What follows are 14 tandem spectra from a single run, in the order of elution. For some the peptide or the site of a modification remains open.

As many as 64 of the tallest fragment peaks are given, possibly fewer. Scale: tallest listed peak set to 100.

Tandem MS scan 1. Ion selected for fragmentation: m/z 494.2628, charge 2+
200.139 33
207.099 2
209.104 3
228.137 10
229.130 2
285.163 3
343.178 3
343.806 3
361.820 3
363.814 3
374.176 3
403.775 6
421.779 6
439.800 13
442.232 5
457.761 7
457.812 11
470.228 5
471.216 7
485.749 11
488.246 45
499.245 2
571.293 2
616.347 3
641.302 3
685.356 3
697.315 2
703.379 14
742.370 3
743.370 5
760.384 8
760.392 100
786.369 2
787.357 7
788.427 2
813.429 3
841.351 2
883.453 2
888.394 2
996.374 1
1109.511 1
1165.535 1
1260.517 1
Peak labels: 488.25 (y4), 616.35 (y5), 703.38 (y6), 760.39 (y7), 228.14 (b2), 285.16 (b3), 813.43 (b8), 374.18 (y3-17), 470.23 (y4-18), 471.22 (y4-17), 685.36 (y6-18), 742.37 (y7-18), 743.37 (y7-17), 200.14 (a2), 485.75 (p-17^2), 442.23 (int KPSE)
Candidate peptides:
#1 NIGSKPSER [80%]
#2 none of these [20%]
Observed mass: 986.511 Da

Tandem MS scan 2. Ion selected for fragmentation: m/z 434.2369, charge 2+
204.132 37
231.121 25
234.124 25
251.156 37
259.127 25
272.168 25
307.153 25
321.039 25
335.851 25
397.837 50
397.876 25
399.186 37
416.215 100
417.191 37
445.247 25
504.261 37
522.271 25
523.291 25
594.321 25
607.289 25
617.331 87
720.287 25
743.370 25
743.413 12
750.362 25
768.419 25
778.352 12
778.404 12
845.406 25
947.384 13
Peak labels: none
Candidate peptides: no reliable match
Observed mass: 866.459 Da

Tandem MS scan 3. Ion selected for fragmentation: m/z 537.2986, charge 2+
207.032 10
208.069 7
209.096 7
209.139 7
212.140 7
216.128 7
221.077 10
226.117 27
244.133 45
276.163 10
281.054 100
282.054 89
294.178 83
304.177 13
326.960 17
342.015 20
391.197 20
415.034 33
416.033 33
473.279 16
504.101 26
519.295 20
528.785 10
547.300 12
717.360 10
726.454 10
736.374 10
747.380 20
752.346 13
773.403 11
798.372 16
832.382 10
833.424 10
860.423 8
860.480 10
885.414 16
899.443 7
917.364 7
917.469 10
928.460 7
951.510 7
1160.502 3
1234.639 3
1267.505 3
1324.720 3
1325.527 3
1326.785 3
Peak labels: none
Candidate peptides: unknown
Observed mass: 1072.583 Da

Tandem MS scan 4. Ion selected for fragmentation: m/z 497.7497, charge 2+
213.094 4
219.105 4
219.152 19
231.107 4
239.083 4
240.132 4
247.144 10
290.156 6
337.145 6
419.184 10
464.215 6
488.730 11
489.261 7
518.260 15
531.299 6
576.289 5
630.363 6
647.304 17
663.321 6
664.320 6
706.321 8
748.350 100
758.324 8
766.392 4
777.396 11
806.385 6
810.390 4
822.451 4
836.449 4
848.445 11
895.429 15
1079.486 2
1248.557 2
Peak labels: 419.18 (y3), 518.26 (y4), 647.30 (y5), 748.35 (y6), 895.43 (y7), 247.14 (b2), 219.15 (a2)
Candidate peptides:
#1 VFTEVEDR [90%]
Bonds covered: 5 of 7 | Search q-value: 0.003 | Observed mass: 993.485 Da

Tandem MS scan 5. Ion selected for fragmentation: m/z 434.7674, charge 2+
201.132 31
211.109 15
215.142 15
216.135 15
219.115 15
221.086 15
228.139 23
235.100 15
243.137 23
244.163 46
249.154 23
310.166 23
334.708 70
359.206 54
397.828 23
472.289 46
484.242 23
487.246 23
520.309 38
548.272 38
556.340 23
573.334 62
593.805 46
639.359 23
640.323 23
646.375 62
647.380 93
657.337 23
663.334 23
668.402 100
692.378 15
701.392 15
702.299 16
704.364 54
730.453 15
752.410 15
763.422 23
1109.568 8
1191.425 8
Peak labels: none
Candidate peptides: unassigned
Observed mass: 867.520 Da

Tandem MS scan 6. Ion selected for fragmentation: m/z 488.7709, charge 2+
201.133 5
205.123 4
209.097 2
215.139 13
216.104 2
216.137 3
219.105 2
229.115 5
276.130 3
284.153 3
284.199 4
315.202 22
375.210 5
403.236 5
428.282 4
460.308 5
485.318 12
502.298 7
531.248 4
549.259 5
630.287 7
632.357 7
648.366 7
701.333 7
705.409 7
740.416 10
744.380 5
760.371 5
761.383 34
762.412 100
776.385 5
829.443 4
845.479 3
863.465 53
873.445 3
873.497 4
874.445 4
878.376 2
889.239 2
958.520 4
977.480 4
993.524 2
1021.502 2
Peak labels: none
Candidate peptides: no confident match
Observed mass: 975.527 Da

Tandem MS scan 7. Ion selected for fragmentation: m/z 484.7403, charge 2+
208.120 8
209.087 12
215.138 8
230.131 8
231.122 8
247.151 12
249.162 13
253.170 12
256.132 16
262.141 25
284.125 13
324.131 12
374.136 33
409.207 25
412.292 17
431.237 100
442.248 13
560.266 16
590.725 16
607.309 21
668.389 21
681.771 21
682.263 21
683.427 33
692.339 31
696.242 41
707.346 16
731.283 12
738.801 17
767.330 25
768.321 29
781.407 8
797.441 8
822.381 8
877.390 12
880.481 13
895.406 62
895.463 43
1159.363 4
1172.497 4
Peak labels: none
Candidate peptides: no confident match
Observed mass: 967.466 Da

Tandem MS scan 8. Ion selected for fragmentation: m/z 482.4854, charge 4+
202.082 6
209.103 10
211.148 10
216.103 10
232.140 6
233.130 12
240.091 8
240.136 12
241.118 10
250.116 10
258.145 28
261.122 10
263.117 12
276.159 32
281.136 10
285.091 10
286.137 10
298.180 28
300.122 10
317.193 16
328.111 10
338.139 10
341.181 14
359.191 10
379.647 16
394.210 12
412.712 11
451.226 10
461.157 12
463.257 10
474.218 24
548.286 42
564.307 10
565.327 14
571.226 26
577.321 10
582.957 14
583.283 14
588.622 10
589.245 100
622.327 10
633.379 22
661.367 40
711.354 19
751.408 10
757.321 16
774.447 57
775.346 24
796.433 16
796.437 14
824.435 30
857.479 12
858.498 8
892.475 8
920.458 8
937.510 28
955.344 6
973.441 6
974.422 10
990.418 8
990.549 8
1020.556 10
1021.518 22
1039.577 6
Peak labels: none
Candidate peptides: none found
Observed mass: 1925.912 Da

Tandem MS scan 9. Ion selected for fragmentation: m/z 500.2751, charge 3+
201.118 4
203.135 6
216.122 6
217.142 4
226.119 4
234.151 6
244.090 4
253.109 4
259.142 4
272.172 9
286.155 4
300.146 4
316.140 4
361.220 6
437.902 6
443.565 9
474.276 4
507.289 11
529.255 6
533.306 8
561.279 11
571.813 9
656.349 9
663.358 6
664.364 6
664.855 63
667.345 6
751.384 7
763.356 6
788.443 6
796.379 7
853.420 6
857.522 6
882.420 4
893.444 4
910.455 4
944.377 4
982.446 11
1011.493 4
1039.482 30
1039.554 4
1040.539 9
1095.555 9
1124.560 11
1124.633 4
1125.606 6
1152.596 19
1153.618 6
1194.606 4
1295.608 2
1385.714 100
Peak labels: 507.29 (y9^2), 571.81 (y10^2), 664.86 (y11^2), 1385.71 (y12), 853.42 (b7), 1152.60 (b10), 1125.61 (y10-17), 656.35 (y11-17^2), 529.26 (int GWER)
Candidate peptides:
#1 LGWERPNLGELSK [65%]
#2 none of these [35%]
Observed mass: 1497.803 Da

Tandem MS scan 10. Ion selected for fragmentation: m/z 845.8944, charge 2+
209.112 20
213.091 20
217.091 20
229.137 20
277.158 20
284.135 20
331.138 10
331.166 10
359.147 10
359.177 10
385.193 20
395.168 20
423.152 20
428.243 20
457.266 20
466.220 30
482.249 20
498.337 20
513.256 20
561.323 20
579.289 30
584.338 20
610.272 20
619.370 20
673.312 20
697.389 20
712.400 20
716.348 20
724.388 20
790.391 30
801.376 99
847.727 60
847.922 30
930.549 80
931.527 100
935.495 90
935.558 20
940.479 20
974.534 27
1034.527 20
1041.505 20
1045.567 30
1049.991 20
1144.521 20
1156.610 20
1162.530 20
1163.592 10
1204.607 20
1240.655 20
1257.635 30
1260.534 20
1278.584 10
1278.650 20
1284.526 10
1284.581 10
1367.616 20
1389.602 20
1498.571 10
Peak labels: none
Candidate peptides: no reliable match
Observed mass: 1689.774 Da

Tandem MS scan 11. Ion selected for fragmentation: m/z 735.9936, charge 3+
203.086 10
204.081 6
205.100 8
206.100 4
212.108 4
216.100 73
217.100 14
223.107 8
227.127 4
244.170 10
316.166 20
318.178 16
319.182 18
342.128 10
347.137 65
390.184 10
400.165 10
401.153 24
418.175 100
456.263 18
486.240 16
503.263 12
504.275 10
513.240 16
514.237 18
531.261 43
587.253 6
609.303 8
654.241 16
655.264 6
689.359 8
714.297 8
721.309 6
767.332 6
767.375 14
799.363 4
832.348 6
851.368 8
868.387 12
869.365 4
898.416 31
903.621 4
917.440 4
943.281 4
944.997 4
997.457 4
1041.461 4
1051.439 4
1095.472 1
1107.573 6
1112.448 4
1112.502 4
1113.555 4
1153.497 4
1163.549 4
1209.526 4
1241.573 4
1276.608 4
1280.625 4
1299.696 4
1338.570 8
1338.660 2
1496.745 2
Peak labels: 244.17 (y2), 609.30 (y5), 767.38 (y7), 898.42 (y8), 1112.50 (y10), 1241.57 (y11), 654.24 (b6), 767.33 (b7), 868.39 (b8), 1095.47 (y10-17), 851.37 (b8-17)
Candidate peptides:
#1 ETHGNDITPEDVMSAAMYPK [90%]
Bonds covered: 9 of 19 | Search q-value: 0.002 | Observed mass: 2204.959 Da

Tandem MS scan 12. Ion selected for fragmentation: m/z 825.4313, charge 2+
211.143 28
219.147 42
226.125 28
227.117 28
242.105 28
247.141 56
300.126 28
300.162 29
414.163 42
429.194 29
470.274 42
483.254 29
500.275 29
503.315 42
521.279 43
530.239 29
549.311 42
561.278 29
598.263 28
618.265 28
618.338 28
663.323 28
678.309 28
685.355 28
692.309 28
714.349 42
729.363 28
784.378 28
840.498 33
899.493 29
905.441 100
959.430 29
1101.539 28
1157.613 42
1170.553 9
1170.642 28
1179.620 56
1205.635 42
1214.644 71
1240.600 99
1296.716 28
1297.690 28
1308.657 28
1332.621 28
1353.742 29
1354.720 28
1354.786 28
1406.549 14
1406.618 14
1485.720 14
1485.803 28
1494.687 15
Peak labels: none
Candidate peptides: not identified
Observed mass: 1648.848 Da

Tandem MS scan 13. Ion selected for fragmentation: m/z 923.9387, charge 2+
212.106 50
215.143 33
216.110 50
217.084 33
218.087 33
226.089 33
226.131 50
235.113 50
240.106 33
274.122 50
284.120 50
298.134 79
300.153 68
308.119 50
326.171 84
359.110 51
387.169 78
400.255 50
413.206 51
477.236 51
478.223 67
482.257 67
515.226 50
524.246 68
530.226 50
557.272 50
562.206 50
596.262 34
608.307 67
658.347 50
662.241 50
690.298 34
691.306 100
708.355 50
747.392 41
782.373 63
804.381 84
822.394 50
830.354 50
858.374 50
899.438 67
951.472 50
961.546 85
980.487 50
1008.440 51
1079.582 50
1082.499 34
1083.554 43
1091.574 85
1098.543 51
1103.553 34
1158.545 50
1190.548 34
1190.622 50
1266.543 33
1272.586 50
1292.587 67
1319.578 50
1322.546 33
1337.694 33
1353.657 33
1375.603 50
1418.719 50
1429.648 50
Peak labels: none
Candidate peptides: unassigned
Observed mass: 1845.863 Da

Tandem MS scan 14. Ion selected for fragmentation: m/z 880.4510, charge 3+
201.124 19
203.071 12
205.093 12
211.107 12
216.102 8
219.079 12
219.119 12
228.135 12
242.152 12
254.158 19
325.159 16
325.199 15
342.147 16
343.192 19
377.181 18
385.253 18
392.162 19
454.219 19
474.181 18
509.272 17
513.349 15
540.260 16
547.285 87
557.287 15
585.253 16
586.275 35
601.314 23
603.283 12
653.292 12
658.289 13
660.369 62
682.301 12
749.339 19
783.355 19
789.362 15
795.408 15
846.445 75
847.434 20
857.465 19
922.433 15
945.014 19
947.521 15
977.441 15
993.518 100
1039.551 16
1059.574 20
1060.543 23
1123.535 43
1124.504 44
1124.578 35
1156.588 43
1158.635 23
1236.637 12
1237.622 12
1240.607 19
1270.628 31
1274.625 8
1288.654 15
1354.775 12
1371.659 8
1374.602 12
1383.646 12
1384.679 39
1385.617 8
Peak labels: none
Candidate peptides: no reliable match
Observed mass: 2638.331 Da

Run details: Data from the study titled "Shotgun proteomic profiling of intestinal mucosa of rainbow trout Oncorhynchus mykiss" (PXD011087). The sample analysed here came from Oncorhynchus mykiss. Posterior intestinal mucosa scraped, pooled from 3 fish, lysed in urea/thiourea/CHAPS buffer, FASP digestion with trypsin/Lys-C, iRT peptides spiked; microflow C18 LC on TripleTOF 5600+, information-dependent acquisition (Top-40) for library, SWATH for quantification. Conditions of this sample: material: posterior intestinal mucosa; treatment: Yersinia ruckeri biotype 1 (CSF007-82) bath exposure; time: 3 days post exposure; extract: FASP tryptic digest. The protease used was trypsin. MS instrument: TripleTOF 5600.